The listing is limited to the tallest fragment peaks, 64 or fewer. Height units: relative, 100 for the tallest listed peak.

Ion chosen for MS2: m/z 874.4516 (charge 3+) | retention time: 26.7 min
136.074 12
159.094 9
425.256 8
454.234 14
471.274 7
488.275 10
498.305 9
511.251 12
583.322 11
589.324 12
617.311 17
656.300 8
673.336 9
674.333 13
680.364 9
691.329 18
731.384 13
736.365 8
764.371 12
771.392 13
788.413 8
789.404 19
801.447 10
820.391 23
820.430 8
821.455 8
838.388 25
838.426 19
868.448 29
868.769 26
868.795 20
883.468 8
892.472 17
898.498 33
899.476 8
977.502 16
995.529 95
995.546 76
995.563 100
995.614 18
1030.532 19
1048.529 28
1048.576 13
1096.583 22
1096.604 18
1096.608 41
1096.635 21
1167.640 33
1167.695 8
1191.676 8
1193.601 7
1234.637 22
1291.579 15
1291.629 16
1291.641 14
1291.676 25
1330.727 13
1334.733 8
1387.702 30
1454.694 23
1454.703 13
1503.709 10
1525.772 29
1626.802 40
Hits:
#1 QAGTLGYFPLWGYATPPAIELAER, 99%
Modified residues: none
Elemental formula: C124H181N29O34
Error: +0.2 ppm
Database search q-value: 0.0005
Measured neutral mass: 2620.333 Da
Residues the ladder does not order: Q1-L5, G6-Y7, P9-L10, A18-I19, L21-R24
Ions assigned: 488.275 (y4); 617.311 (y5); 801.447 (y7); 898.498 (y8); 995.546 (y9); 1096.604 (y10); 1167.640 (y11); 1330.727 (y12); 1387.702 (y13); 892.472 (y16 2+); 471.274 (b5); 691.329 (b7); 838.426 (b8); 1048.529 (b10); 1234.637 (b11); 1291.641 (b12); 1454.703 (b13); 1525.772 (b14); 1626.802 (b15); 883.468 (y16-H2O 2+); 454.234 (b5-NH3); 511.251 (b6-NH3); 673.336 (b7-H2O); 674.333 (b7-NH3); 820.391 (b8-H2O); 1030.532 (b10-H2O); 868.448 (parent-H2O 3+); 868.769 (parent-NH3 3+); 136.074 (Imm-Y); 159.094 (Imm-W); 868.795 (parent-H2O 3+ isotope)

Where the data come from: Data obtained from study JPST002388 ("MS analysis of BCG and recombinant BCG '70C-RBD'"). Conditions of this sample: organism: Mycobacterium bovis BCG; medium: Sauton medium; extract: SDS-PAGE gel band, in-gel trypsin digest. Proteins were cut into peptides with trypsin. Instrument = TripleTOF 5600.